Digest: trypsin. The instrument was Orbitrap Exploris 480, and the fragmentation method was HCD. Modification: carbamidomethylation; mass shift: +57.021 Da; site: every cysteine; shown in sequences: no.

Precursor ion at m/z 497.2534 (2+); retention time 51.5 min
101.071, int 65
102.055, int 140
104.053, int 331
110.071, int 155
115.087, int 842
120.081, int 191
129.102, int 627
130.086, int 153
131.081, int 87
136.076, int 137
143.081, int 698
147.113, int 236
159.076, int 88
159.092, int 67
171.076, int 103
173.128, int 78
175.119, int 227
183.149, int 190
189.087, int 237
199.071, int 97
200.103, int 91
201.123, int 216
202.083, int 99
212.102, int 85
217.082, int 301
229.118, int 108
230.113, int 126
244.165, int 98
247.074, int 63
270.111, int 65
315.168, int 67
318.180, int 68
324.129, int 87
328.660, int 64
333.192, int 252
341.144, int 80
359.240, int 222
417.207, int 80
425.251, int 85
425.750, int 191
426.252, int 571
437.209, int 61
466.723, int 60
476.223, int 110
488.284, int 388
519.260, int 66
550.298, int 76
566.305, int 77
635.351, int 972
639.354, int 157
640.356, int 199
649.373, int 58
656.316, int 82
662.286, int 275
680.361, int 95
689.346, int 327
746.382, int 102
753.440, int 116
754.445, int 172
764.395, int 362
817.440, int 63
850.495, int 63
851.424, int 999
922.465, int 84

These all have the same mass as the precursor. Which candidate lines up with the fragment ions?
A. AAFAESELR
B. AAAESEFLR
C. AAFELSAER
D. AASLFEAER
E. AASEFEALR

It is E, AASEFEALR.

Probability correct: 0.99
Peak identities:
102.055,imm(E)
115.087,a2
120.081,imm(F)
131.081,internal-AS-CO
143.081,b2
159.076,internal-AS
175.119,y1
189.087,internal-SE-CO
199.071,internal-SE-H2O
212.102,b3-H2O
217.082,internal-SE
230.113,b3
318.180,y5^2
341.144,b4-H2O
359.240,y3
417.207,y7-H2O^2
488.284,y4
635.351,y5
746.382,y6-H2O
764.395,y6
851.424,y7
922.465,y8